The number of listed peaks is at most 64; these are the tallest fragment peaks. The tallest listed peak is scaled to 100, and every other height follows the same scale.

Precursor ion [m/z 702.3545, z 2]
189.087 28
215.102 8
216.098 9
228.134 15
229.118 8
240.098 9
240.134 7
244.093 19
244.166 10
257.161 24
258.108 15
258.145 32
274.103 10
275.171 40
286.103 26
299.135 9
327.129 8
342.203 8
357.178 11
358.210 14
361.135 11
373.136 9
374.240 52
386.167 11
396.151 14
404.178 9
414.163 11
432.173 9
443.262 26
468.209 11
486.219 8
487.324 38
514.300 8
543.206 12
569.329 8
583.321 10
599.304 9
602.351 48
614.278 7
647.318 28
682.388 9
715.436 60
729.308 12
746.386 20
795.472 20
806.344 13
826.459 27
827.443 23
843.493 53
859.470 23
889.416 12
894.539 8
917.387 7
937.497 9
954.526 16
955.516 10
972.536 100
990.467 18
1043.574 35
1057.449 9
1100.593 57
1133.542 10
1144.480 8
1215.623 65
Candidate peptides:
#1 STN(deam)GAEQLDIVQK | 99%
Molecular formula: C58H98N16O24
Monoisotopic mass: 1402.6940 Da
Error: +0.3 ppm
Bonds covered: 10 of 12
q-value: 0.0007
Protein: ARF guanine-nucleotide exchange factor 2 (GEA2, P39993)
Organism: Saccharomyces cerevisiae
Residues whose order the peaks leave open: S1-T2, Q12-K13
Fragment matches: 189.087 b2; 228.134 int(VQ); 229.118 int(LD); 240.098 int(EQ-H2O); 244.093 int(N(deam)GA); 257.161 y2-H2O; 258.108 int(EQ); 258.145 y2-NH3; 274.103 int(TN(deam)G); 275.171 y2; 286.103 b3-H2O; 342.203 int(LDI); 357.178 int(QLD); 361.135 b4; 373.136 int(N(deam)GAE); 374.240 y3; 386.167 int(GAEQ); 404.178 a5; 414.163 b5-H2O; 432.173 b5; 486.219 int(EQLD); 487.324 y4; 543.206 b6-H2O; 599.304 y11-H2O++; 602.351 y5; 715.436 y6; 843.493 y7; 917.387 b9; 954.526 y8-H2O; 955.516 y8-NH3; 972.536 y8; 1043.574 y9; 1100.593 y10; 1215.623 y11

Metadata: Species: Saccharomyces cerevisiae. Sample conditions: material: affinity pull-down eluate. The protein sample was treated with trypsin for digestion. Data acquired on Orbitrap Fusion Lumos. Multiply charged fragments may be listed at their singly charged m/z, since the data were charge-deconvoluted.